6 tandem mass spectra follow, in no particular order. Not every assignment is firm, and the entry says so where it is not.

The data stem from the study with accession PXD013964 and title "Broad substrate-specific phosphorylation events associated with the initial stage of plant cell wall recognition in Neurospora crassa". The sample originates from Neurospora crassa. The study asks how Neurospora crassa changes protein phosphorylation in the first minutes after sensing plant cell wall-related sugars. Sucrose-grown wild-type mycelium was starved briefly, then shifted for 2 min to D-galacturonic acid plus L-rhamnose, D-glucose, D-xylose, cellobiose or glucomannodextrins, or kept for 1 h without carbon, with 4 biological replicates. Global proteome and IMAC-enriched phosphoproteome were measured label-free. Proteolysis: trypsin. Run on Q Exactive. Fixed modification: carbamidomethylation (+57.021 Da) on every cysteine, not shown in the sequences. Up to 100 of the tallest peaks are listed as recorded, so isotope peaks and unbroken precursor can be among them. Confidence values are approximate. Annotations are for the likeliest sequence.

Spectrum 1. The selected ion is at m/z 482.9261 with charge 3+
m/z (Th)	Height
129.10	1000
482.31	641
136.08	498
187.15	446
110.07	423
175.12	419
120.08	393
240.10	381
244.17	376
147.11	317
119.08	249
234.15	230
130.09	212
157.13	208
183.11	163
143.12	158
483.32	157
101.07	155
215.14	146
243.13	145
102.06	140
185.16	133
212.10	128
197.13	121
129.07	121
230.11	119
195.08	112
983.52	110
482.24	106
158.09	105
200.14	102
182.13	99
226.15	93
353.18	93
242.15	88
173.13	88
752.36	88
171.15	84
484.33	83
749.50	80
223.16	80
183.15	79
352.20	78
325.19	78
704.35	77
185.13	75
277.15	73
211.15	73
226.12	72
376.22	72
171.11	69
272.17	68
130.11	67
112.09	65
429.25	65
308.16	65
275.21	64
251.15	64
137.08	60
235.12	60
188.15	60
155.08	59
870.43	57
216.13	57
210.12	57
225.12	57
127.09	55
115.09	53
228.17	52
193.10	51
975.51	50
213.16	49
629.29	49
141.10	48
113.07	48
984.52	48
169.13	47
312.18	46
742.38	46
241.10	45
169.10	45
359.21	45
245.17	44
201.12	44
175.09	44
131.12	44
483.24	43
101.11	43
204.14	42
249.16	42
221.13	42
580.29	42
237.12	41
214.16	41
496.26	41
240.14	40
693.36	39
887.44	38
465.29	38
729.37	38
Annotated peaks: 147.11: y1 | 234.15: y2 | 175.09: y3 2+ | 975.51: y8 | 230.11: b2 | 129.10: y1-H2O | 130.09: y1-NH3 | 216.13: y2-H2O | 212.10: b2-H2O | 325.19: b3-H2O | 101.07: imm Q | 101.11: imm K | 102.06: imm E | 112.09: imm R-NH3 | 130.11: y1-H2O M+1
Peptide call: TQLQILRDEDSK selected as M+1
Confidence: 0.65
Could also be: something else (prob. 0.35)
Neutral mass: 1445.756 Da (M+1 peak)

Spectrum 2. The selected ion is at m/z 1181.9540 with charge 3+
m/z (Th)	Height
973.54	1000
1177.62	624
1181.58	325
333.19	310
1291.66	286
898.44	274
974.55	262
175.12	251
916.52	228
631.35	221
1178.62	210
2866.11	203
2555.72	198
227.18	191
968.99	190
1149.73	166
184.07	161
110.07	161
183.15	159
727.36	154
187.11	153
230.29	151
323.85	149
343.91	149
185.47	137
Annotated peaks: 175.12: y1 | 333.19: y3 | 631.35: y6 | 916.52: y9 | 973.54: y10 | 1177.62: y12 | 1291.66: y13 | 227.18: b2 | 898.44: b16 2+ | 110.07: imm H | 974.55: y10 M+1 | 1178.62: y12 M+1
Peptide call: LIDGILHAFQEQSVEDIVMLNGFGSVVNALGTR selected as M+1
Confidence: 0.85
Could also be: something else (prob. 0.15)
Share of listed intensity explained: 64%; Backbone bonds with an ion: 9 of 32; Neutral mass: 3542.840 Da (M+1 peak); Stretches of unproven order: D3-D16, I17-L20, G22-F23, S25-V27, N28-L30, G31-T32

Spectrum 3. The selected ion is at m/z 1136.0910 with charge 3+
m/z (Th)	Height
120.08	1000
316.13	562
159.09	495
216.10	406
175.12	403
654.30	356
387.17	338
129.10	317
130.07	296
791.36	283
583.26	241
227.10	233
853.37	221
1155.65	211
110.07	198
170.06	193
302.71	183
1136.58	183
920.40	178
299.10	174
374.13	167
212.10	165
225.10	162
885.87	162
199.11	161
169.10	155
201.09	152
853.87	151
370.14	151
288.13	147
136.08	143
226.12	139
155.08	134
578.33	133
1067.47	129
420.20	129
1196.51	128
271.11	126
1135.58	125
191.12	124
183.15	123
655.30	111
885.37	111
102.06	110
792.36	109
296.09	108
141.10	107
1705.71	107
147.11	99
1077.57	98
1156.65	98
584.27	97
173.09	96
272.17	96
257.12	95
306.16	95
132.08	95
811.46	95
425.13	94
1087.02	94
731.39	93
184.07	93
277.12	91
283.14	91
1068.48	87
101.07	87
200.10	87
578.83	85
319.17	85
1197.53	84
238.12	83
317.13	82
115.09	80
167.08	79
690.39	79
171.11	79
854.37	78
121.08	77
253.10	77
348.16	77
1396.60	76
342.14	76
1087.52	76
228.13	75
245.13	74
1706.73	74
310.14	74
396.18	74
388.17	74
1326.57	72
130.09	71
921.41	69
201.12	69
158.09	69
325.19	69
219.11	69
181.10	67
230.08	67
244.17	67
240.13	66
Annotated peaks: 175.12: y1 | 306.16: y2 | 420.20: y3 | 583.26: y4 | 654.30: y5 | 791.36: y6 | 396.18: y6 2+ | 920.40: y7 | 1067.47: y8 | 1196.51: y9 | 1396.60: y11 | 885.37: y14 2+ | 316.13: b2 | 387.17: b3 | 158.09: y1-NH3 | 853.37: y14-CH4SO 2+ | 288.13: a2 | 348.16: int. EAF | 102.06: imm E | 110.07: imm H | 120.08: imm F | 136.08: imm Y | 159.09: imm W | 121.08: imm F M+1 | 317.13: b2 M+1 | 388.17: b3 M+1 | 792.36: y6 M+1 | 853.87: y14-CH4SO 2+ M+1 | 854.37: y14-CH4SO 2+ M+2 | 885.87: y14 2+ M+1 | 921.41: y7 M+1 | 1068.48: y8 M+1
Peptide call: WEAFES[Phospho]DEGEDNFPEM[Oxidation]AEEFEHAYNMR selected as M+1
Confidence: 0.60
Could also be: WEAFES[Phospho]DEGEDN[Deamidated]FPEM[Oxidation]AEEFEHAYNMR (prob. 0.35)
Neutral mass: 3405.251 Da (M+1 peak)

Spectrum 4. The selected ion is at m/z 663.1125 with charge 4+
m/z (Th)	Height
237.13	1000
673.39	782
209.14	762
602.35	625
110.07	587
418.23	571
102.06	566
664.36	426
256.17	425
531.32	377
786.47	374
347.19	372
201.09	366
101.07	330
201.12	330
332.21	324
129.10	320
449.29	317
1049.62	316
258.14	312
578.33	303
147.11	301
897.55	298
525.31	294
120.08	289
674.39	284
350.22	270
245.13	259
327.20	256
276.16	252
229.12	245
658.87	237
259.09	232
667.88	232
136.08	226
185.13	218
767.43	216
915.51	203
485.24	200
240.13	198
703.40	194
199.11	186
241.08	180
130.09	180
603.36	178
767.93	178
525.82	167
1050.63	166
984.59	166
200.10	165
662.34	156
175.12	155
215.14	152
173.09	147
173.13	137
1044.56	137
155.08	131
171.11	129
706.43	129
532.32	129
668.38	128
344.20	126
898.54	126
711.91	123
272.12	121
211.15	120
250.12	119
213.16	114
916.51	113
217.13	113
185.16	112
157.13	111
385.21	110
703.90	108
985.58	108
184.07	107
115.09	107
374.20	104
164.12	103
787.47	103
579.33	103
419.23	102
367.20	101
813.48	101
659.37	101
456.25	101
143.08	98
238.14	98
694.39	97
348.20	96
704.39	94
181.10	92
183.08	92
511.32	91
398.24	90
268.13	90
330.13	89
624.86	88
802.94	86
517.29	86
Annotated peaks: 147.11: y1 | 276.16: y2 | 347.19: y3 | 418.23: y4 | 531.32: y5 | 602.35: y6 | 673.39: y7 | 786.47: y8 | 915.51: y9 | 1044.56: y10 | 237.13: b2 | 350.22: b3 | 449.29: b4 | 578.33: b5 | 706.43: b6 | 1049.62: b9 | 525.31: b9 2+ | 667.88: b12 2+ | 703.40: b13 2+ | 767.43: b14 2+ | 802.94: b15 2+ | 129.10: y1-H2O | 130.09: y1-NH3 | 258.14: y2-H2O | 332.21: b3-H2O | 658.87: b12-H2O 2+ | 694.39: b13-H2O 2+ | 209.14: a2 | 115.09: int. AA-CO | 143.08: int. AA | 157.13: int. LA-CO | 171.11: int. PT-CO | 173.09: int. AE-CO | 181.10: int. PT-H2O | 183.08: int. AE-H2O | 185.13: int. LA | 185.16: int. VL-CO | 199.11: int. PT | 200.10: int. AQ | 201.09: int. AE | 201.12: int. VE-CO | 213.16: int. VL | 217.13: int. PF-CO | 229.12: int. VE | 241.08: int. EE-H2O | 245.13: int. PF | 256.17: int. LAA | 259.09: int. EE | 272.12: int. AAE | 327.20: int. AALA | 330.13: int. AEE | 344.20: int. PFV | 385.21: int. VPTS | 485.24: int. PTSAQ | 101.07: imm Q | 102.06: imm E | 110.07: imm H | 120.08: imm F | 238.14: b2 M+1 | 348.20: y3 M+1 | 419.23: y4 M+1 | 525.82: b9 2+ M+1 | 532.32: y5 M+1 | 579.33: b5 M+1 | 603.36: y6 M+1 | 668.38: b12 2+ M+1 | 674.39: y7 M+1 | 703.90: b13 2+ M+1 | 704.39: b13 2+ M+2 | 767.93: b14 2+ M+1 | 787.47: y8 M+1 | 916.51: y9 M+1 | 1050.63: b9 M+1
Peptide call: HVLVEKPFVPTSAQAEELAALAAEK selected as M+1
Confidence: 0.99
Share of listed intensity explained: 83%; Backbone bonds with an ion: 19 of 24; Neutral mass: 2648.421 Da (M+1 peak); Stretches of unproven order: H1-V2, P7-V9, P10-S12

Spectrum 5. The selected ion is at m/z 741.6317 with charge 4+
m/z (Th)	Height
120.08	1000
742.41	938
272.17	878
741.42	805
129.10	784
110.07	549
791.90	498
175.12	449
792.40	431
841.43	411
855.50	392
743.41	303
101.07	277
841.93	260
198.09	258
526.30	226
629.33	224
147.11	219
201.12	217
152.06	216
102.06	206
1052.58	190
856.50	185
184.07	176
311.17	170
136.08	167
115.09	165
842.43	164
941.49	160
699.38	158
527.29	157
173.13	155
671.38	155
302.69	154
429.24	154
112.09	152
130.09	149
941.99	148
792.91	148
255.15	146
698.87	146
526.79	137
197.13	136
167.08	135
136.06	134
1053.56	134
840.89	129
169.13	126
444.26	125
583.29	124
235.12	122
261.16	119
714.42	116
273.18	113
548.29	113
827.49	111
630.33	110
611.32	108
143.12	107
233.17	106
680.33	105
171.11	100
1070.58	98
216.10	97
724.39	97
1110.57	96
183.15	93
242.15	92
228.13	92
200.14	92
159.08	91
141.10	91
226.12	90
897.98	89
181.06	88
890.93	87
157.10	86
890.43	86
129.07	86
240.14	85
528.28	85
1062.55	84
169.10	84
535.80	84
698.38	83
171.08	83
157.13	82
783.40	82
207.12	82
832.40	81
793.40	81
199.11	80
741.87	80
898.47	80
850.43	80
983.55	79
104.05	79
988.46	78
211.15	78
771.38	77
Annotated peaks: 175.12: y1 | 272.17: y2 | 840.89: y16 2+ | 890.43: y17 2+ | 528.28: b4 | 629.33: b5 | 855.50: b7 | 983.55: b8 | 1070.58: b9 | 535.80: b9 2+ | 255.15: y2-NH3 | 583.29: y6-H3PO4 | 771.38: y8-H3PO4 | 698.87: y14-H3PO4 2+ | 791.90: y16-H3PO4 2+ | 841.43: y17-H3PO4 2+ | 897.98: y18-H3PO4 2+ | 941.49: y19-H3PO4 2+ | 611.32: b5-H2O | 724.39: b6-H2O | 1052.58: b9-H2O | 1053.56: b9-NH3 | 526.79: b9-H2O 2+ | 527.29: b9-NH3 2+ | 101.07: imm Q | 102.06: imm E | 112.09: imm R-NH3 | 273.18: y2 M+1 | 630.33: b5 M+1 | 699.38: y14-H3PO4 2+ M+1 | 792.40: y16-H3PO4 2+ M+1 | 841.93: y17-H3PO4 2+ M+1 | 842.43: y17-H3PO4 2+ M+2 | 856.50: b7 M+1 | 890.93: y17 2+ M+1 | 898.47: y18-H3PO4 2+ M+1 | 941.99: y19-H3PO4 2+ M+1
Peptide call: REIETLIQSLVGESRPVSVSTGANS[Phospho]PR selected as M+1
Confidence: 0.85
Could also be: something else (prob. 0.15)
Share of listed intensity explained: 40%; Backbone bonds with an ion: 9 of 26; Neutral mass: 2962.498 Da (M+1 peak); Stretches of unproven order: R1-E4, G12-S25

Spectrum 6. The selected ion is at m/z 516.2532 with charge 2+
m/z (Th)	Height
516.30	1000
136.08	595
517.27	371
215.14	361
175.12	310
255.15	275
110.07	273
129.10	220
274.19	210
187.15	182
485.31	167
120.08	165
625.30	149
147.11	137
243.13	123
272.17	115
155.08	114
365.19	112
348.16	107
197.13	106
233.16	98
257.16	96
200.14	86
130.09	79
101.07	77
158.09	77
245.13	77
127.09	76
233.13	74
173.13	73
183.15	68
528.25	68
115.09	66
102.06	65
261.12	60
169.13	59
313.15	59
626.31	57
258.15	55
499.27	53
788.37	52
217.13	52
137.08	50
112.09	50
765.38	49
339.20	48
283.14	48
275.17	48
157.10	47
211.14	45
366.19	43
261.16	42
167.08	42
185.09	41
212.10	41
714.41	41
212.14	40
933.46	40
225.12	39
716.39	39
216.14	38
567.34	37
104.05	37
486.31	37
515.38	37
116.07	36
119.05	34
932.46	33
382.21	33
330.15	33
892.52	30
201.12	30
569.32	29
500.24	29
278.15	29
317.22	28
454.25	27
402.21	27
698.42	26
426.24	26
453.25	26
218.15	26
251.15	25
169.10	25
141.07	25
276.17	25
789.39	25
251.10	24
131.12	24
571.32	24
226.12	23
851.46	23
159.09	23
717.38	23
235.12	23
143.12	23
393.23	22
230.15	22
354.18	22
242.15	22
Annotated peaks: 147.11: y1 | 278.15: y2 | 365.19: y3 | 528.25: y4 | 625.30: y5 | 313.15: y5 2+ | 788.37: y6 | 243.13: b2 | 129.10: y1-H2O | 130.09: y1-NH3 | 261.12: y2-NH3 | 348.16: y3-NH3 | 225.12: b2-H2O | 102.06: a1 | 215.14: a2 | 104.05: imm M | 136.08: imm Y | 137.08: imm Y M+1 | 216.14: a2 M+1 | 366.19: y3 M+1 | 626.31: y5 M+1
Peptide call: ELYPYSMK selected as M+1
Confidence: 0.99
Share of listed intensity explained: 29%; Backbone bonds with an ion: 6 of 7; Neutral mass: 1030.492 Da (M+1 peak); Stretches of unproven order: E1-L2